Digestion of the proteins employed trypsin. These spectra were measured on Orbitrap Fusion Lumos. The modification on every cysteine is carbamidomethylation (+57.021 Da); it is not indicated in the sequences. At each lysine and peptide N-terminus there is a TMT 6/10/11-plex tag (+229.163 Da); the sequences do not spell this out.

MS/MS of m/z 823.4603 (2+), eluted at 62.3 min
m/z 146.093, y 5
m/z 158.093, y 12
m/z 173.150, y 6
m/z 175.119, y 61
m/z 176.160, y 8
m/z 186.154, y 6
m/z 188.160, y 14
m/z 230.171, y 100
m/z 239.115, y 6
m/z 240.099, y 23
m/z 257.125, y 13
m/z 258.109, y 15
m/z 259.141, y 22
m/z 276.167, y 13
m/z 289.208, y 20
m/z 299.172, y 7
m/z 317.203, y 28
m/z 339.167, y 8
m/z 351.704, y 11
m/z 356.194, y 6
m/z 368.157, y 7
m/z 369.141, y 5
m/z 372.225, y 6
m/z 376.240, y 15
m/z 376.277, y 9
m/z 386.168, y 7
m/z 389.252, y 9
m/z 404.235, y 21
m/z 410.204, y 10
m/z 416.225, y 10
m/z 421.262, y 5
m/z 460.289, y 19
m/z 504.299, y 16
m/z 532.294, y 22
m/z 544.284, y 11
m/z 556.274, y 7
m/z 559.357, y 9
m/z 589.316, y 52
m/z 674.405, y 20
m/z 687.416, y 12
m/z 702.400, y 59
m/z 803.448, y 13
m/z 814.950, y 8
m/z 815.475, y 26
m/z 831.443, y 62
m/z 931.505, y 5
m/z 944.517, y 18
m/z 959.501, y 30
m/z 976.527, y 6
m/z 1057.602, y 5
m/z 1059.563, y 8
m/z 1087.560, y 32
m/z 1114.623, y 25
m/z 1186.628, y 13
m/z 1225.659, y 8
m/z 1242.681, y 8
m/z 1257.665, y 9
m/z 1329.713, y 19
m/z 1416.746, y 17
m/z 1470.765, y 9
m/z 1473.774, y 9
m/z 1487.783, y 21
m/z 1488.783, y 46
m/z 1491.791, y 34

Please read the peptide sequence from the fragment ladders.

At charge 2+, a precursor m/z of 823.4603 gives a neutral mass of 1644.906 Da.

For the y series, read from the C-terminus and start from water plus a proton (19.018):
y1 175.119: +156.101 = R
y2 276.167: +101.048 = T
y3 389.252: +113.085 = L/I
y4 460.289: +71.037 = A
y5 559.357: +99.068 = V
y6 687.416: +128.059 = Q
y7 815.475: +128.059 = Q
y8 944.517: +129.042 = E
y9 1057.602: +113.085 = L/I
y10 1114.623: +57.021 = G
y11 1242.681: +128.058 = Q
y12 1329.713: +87.032 = S
How far from the last y ion to MH+? 316.20 = S with the terminal +229.16

We read the b series from the N-terminus, starting from a proton (1.007):
b1 317.203: +316.196 = S with the terminal +229.16
b2 404.235: +87.032 = S
b3 532.294: +128.059 = Q
b4 589.316: +57.022 = G
b5 702.400: +113.084 = L/I
b6 831.443: +129.043 = E
b7 959.501: +128.058 = Q
b8 1087.560: +128.059 = Q
b9 1186.628: +99.068 = V
b10 1257.665: +71.037 = A
From: last b ion; to: whole peptide (MH+ - H2O); difference: 370.24 = an unresolved gap

Matched peptide: SSQGLEQQVAITR. Calculated mass: 1644.900 Da. Note that the steps do not separate L from I.

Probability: 0.99
Explained peaks:
* 175.119 = y1
* 276.167 = y2
* 389.252 = y3
* 460.289 = y4
* 559.357 = y5
* 687.416 = y6
* 815.475 = y7
* 944.517 = y8
* 1057.602 = y9
* 1114.623 = y10
* 1242.681 = y11
* 1329.713 = y12
* 317.203 = b1
* 404.235 = b2
* 532.294 = b3
* 589.316 = b4
* 702.400 = b5
* 831.443 = b6
* 959.501 = b7
* 1087.560 = b8
* 1186.628 = b9
* 1257.665 = b10
* 158.093 = y1-NH3
* 259.141 = y2-NH3
* 372.225 = y3-NH3
* 1225.659 = y11-NH3
* 289.208 = a1
* 376.240 = a2
* 504.299 = a3
* 674.405 = a5
* 803.448 = a6
* 931.505 = a7
* 1059.563 = a8
* 814.950 = precursor-NH3++
* 240.099 = internal-EQ-H2O
* 257.125 = internal-QQ
* 258.109 = internal-EQ
* 299.172 = internal-QGL
* 356.194 = internal-QQV
* 368.157 = internal-EQQ-H2O
* 386.168 = internal-EQQ
* 230.171 = cleaved tag